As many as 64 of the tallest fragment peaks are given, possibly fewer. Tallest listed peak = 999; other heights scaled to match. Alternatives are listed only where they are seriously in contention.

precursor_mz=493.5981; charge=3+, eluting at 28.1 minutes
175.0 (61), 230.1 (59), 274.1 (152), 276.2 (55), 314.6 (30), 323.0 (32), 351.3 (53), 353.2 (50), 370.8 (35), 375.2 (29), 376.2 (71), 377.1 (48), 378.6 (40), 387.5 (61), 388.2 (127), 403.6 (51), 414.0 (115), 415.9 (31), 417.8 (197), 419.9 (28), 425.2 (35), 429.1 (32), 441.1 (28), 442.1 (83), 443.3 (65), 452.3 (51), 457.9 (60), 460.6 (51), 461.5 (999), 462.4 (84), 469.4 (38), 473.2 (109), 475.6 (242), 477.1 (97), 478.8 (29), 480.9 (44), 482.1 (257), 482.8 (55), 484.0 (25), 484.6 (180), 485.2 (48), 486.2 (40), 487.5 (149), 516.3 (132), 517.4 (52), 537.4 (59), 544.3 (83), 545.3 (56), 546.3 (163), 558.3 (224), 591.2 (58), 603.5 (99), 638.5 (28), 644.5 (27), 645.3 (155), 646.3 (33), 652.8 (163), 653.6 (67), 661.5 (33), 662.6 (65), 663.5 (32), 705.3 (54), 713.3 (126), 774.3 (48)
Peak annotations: y1 +R at 175.0; y2 +V at 274.1; y3 +N at 388.2; y4 +Q at 516.3; y5 +E at 645.3; y6 +E at 774.3; y7²⁺ +F at 461.5; b3 +K[+229.1629]AE at 558.3; b4 +F at 705.3; b5²⁺ +E at 417.8; b6²⁺ +E at 482.1; b7²⁺ +Q at 546.3; b8²⁺ +N at 603.5; b9²⁺ +V at 652.8; b6-H2O²⁺ at 473.2; prec-H2O³⁺ at 487.5; y4 iso1 at 517.4; y5 iso1 at 646.3
Likeliest peptide: K[+229.1629]AEFEEQNVR (0.75); alternatively [+229.1629]-KAEFEEQNVR (0.20)
The fragments leave the site open.
Protein match: CGG triplet repeat-binding protein 1 (CGGBP1, Q9UFW8); Protein's organism: Homo sapiens; Observed mass: 1477.772 Da

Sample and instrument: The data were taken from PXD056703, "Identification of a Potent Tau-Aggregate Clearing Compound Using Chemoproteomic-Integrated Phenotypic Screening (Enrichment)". The origin of the sample is Homo sapiens. Experimental condition: strain: SH-SY5Y; material: cell lysate; extract: streptavidin enrichment of probe-labelled proteins. Proteolysis was carried out with trypsin. Acquisition: CID on Orbitrap Fusion Lumos. The fragment scans are low resolution (about ±0.5 m/z).